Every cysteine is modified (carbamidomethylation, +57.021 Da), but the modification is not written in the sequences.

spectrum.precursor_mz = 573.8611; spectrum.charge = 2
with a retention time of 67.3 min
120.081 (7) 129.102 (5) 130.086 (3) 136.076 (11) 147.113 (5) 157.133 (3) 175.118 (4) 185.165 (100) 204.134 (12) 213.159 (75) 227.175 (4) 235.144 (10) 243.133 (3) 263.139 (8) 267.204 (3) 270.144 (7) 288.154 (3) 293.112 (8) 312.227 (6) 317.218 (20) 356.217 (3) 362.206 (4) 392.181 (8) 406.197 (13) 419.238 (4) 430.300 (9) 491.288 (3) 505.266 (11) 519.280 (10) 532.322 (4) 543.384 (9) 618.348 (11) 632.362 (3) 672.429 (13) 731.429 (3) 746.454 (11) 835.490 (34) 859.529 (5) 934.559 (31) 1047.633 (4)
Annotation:
- y1 +K, 147.113
- y2 +G, 204.134
- y3 +L, 317.218
- y4 +L, 430.300
- y5 +L, 543.384
- y6 +E, 672.429
- y7 +Y, 835.490
- y8 +V, 934.559
- y9 +L, 1047.633
- b2 +VL, 213.159
- b3 +V, 312.227
- y1-H2O, 129.102
- y1-NH3, 130.086
- a2, 185.165
- int. LL, 227.175
- int. VY-CO, 235.144
- int. EL, 243.133
- int. VY, 263.139
- int. YE, 293.112
- int. ELL, 356.217
- int. VYE, 392.181
- int. YEL, 406.197
- int. LVYE, 505.266
- int. YELL, 519.280
- imm Y, 136.076
Matches:
  VLVYELLLGK (prob. 0.99)
Formula: C56H95N11O14
Monoisotopic mass: 1145.7060 Da
Mass error: +1.4 ppm
Cleavages seen: 9 of 9
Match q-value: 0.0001
Stretches of unproven order: none

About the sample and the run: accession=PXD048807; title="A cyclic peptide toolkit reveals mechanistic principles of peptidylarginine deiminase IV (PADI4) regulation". The biological material was derived from Mus musculus. Recorded for this sample: strain: E14 mouse embryonic stem cells; material: cell lysate; genotype: stable expression of human PADI4; extract: cyclic peptide pull-down. Enzymatic digestion was performed using trypsin. Instrument: Q Exactive (fragmentation by HCD).